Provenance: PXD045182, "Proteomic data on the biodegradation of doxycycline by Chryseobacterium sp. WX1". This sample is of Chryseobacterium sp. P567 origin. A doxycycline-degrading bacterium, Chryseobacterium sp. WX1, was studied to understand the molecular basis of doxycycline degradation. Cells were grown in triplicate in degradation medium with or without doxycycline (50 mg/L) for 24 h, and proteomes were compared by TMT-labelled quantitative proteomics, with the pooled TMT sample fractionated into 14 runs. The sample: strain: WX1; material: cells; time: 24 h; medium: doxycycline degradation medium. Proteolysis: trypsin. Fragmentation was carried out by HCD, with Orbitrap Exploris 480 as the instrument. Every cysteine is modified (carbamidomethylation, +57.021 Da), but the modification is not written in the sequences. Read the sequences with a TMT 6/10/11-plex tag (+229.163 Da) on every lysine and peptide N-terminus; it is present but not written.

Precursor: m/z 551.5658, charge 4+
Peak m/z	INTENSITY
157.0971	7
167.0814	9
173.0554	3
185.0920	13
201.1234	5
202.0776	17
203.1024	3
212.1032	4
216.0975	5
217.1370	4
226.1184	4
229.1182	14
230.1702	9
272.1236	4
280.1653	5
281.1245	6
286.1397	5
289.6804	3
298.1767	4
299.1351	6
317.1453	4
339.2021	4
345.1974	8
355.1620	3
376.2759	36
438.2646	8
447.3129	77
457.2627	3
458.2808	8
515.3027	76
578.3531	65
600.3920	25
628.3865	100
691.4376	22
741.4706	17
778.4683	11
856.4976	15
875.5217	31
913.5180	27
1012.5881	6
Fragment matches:
157.0971: GV internal
167.0814: PS-H2O internal
173.0554: DG internal
185.0920: PS internal
201.1234: VT internal
203.1024: TT internal
212.1032: NP internal
216.0975: TN internal
229.1182: LD internal
230.1702: cleaved tag
272.1236: DGV internal
280.1653: PSL-H2O internal
281.1245: NPS-H2O internal
286.1397: LDG internal
289.6804: y3++
298.1767: PSL internal
299.1351: NPS internal
317.1453: TTN internal
345.1974: b1
376.2759: y1
438.2646: y6++
447.3129: y2
458.2808: b2
515.3027: b3
578.3531: y3
600.3920: a4
628.3865: b4
691.4376: y4
741.4706: b5
778.4683: y5
856.4976: b6
875.5217: y6
913.5180: b7
1012.5881: b8
Candidate: DLGILDGVTTNPSLMAK
Confidence: 99%
Modifications: only the fixed ones
Elemental formula: C91[13C]8H169N21[15N]2O30S
Monoisotopic mass: 2202.2336 Da
Backbone bonds with an ion: 14 of 16
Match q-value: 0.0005